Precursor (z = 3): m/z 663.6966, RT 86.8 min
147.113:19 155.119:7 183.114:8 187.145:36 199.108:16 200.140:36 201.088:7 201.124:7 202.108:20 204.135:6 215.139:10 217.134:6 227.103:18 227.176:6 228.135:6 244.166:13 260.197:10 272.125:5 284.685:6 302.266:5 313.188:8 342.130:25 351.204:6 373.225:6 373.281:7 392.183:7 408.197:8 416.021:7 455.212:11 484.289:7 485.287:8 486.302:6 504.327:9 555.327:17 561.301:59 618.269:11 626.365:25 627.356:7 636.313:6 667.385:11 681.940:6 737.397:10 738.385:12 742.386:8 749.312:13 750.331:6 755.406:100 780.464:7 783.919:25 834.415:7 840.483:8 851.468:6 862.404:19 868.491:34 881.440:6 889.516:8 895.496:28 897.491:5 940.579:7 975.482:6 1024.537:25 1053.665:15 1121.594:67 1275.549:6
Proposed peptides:
- KANGLAAEIPEDLYMLIK, 99%
Modified residues: none | Formula: C90H149N21O27S | Calculated mass: 1988.0652 Da | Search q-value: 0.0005 | Neutral mass: 1988.068 Da | Termini: one end was not made by the enzyme | Residues the ladder does not order: K1-A2, N3-L5
Ions assigned:
y1 147.113
y2 260.197
y3 373.281
y3²⁺ 187.145
y4 504.327
y5 667.385
y6 780.464
y7 895.496
y8 1024.537
y9 1121.594
y9²⁺ 561.301
b2 200.140
b5 484.289
b6 555.327
b7 626.365
b8 755.406
b9 868.491
b2-NH3 183.114
b8-H2O 737.397
b8-NH3 738.385
b9-NH3 851.468
int(PE-CO) 199.108
int(AE) 201.088
int(PE) 227.103
int(LI) 227.176
int(AAE) 272.125
int(GLAA) 313.188
int(PED) 342.130
int(DLY) 392.183
int(LYM) 408.197
int(IPED) 455.212

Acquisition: Source organism: Ectocarpus siliculosus. Proteolytic enzyme: trypsin. How were the spectra acquired? On Q Exactive HF-X, using HCD.